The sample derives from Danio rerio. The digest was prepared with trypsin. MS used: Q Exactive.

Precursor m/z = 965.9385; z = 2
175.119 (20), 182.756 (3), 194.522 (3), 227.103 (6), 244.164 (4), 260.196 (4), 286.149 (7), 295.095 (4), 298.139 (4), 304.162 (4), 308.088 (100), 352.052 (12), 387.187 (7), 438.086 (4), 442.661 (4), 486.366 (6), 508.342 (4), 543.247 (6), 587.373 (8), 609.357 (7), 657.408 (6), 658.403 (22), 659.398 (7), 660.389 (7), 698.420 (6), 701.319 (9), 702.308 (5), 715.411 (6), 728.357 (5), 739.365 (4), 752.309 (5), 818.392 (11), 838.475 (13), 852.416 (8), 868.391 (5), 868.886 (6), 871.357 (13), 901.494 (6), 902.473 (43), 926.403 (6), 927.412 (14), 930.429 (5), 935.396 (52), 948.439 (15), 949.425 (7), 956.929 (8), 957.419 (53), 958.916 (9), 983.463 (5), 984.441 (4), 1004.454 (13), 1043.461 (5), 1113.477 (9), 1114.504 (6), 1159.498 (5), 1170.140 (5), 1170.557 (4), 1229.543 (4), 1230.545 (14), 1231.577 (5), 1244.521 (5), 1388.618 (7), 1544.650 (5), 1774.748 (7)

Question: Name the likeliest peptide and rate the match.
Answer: REGAESAPEGEMQQQQR
Match probability: 0.99

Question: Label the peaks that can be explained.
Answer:
175.119  y1
286.149  b2
298.139  internal-APE
543.247  b5
701.319  b7
818.392  y6
927.412  b9
956.929  prec-H2O²⁺
957.419  prec-NH3²⁺
984.441  b10
1004.454  y8
1113.477  b11
1230.545  y10
1244.521  b12
1388.618  y12
1774.748  y16